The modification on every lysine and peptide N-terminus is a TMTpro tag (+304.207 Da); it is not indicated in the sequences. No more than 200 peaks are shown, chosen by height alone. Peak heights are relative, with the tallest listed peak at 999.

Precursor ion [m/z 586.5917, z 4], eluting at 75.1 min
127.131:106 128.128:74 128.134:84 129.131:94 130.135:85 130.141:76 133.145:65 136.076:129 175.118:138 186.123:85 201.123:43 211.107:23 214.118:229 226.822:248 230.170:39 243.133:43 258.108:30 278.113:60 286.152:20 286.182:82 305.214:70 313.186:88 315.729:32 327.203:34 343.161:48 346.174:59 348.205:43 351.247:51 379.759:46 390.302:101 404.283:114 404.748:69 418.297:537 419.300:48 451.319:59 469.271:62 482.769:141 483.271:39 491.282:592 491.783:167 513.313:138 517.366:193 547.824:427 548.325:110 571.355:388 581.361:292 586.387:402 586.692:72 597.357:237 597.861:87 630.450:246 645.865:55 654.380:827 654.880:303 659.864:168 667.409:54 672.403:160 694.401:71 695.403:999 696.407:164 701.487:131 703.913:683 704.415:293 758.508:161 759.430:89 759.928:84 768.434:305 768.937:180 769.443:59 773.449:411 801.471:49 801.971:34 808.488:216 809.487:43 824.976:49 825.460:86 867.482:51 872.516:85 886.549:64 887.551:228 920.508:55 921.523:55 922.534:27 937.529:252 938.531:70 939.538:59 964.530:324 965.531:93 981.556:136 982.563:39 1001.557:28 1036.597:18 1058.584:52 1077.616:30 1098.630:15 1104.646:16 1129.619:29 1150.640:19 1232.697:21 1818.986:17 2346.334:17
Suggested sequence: IYNLEVNVIPTNRPIQR
Probability correct: 0.99
Elemental formula: C99[13C]7H176N28[15N]2O29
Matched intensity: 70%
Cleavages seen: 11 of 16
Precursor neutral mass: 2342.338 Da
Order not shown by the fragments: P10-R13, P14-Q16
Fragment assignments: 175.12 -> y1 +R; 513.31 -> y4 +PIQ; 981.56 -> y8; 491.28 -> y8 2+; 547.82 -> y9 2+ +I; 597.36 -> y10 2+ +V; 654.38 -> y11 2+ +N; 703.91 -> y12 2+ +V; 768.43 -> y13 2+ +E; 824.98 -> y14 2+ +L; 418.30 -> b1 +I; 581.36 -> b2 +Y; 695.40 -> b3 +N; 808.49 -> b4 +L; 937.53 -> b5 +E; 1036.60 -> b6 +V; 1150.64 -> b7 +N; 286.15 -> y2-NH3; 867.48 -> y7-NH3; 964.53 -> y8-NH3; 482.77 -> y8-NH3 2+; 1077.62 -> y9-NH3; 645.87 -> y11-NH3 2+; 759.43 -> y13-H2O 2+; 920.51 -> b5-NH3; 390.30 -> a1; 667.41 -> a3; 186.12 -> internal VN-CO; 214.12 -> internal VN; 243.13 -> internal LE; 278.11 -> internal YN; 313.19 -> internal VNV; 327.20 -> internal NVI; 343.16 -> internal EVN; 136.08 -> imm Y; 305.21 -> intact tag; 127.13 -> reporter; 128.13 -> reporter; 128.13 -> reporter; 129.13 -> reporter; 130.14 -> reporter; 130.14 -> reporter; 133.15 -> reporter; 419.30 -> b1 isotope; 483.27 -> y8-NH3 2+ isotope; 491.78 -> y8 2+ isotope; 548.33 -> y9 2+ isotope; 597.86 -> y10 2+ isotope; 654.88 -> y11 2+ isotope; 696.41 -> b3 isotope; 704.42 -> y12 2+ isotope; 759.93 -> y13-H2O 2+ isotope; 768.94 -> y13 2+ isotope; 769.44 -> y13 2+ 2nd isotope; 809.49 -> b4 isotope; 938.53 -> b5 isotope; 939.54 -> b5 2nd isotope; 965.53 -> y8-NH3 isotope; 982.56 -> y8 isotope

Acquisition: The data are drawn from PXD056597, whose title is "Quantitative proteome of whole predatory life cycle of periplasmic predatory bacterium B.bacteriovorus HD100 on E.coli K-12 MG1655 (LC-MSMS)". Sample origin: Bdellovibrio bacteriovorus HD100. Recorded for this sample: strain: HD100 and K-12 MG1655; material: cell pellet; genotype: wild type; medium: Ca/HEPES buffer. Proteolytic enzyme: trypsin. Instrument of acquisition: Orbitrap Fusion Lumos.